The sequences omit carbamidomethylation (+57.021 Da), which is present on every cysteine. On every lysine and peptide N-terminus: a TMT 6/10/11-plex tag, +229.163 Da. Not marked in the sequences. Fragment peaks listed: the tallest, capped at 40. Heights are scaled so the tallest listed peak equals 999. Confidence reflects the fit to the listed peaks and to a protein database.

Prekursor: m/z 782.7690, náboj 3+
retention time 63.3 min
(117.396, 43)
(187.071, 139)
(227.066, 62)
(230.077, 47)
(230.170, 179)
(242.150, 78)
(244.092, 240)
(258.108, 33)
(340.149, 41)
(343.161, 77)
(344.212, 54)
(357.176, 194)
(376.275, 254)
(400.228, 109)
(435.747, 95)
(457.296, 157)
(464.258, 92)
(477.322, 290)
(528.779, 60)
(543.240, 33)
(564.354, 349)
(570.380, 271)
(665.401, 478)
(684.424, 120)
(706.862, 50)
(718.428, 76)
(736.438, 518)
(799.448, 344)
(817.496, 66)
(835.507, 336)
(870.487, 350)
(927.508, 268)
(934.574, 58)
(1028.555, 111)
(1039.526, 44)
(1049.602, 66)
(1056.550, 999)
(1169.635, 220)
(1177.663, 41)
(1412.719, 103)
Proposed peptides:
- NLINDAGEIQDVVATSTK (0.99)
Modifications: only the fixed ones
Bonds covered: 17 of 17
Protein match: Enoyl-CoA delta isomerase 3, peroxisomal (Eci3, Q78JN3)
Protein positions: 126-143
Measured neutral mass: 2345.285 Da
Interpreted peaks: 187.071 [internal DA]; 230.077 [internal ND]; 230.170 [intact tag]; 242.150 [internal IQ]; 244.092 [internal QD]; 258.108 [internal AGE]; 343.161 [internal IND]; 344.212 [b1]; 357.176 [internal IQD]; 376.275 [y1]; 457.296 [b2]; 477.322 [y2]; 564.354 [y3]; 570.380 [b3]; 665.401 [y4]; 684.424 [b4]; 718.428 [y5-H2O]; 736.438 [y5]; 799.448 [b5]; 817.496 [y6-H2O]; 835.507 [y6]; 870.487 [b6]; 927.508 [b7]; 934.574 [y7]; 1028.555 [a8]; 1039.526 [b8-NH3]; 1049.602 [y8]; 1056.550 [b8]; 1169.635 [b9]; 1177.663 [y9]; 1412.719 [b11]

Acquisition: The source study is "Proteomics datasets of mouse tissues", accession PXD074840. This sample is of Mus musculus origin. Experimental condition: strain: C57BL/6N; sex: male and female mixed in TMT set. The proteins underwent trypsin digestion. The fragmentation method was HCD, and the measurements were made on Orbitrap Exploris 240.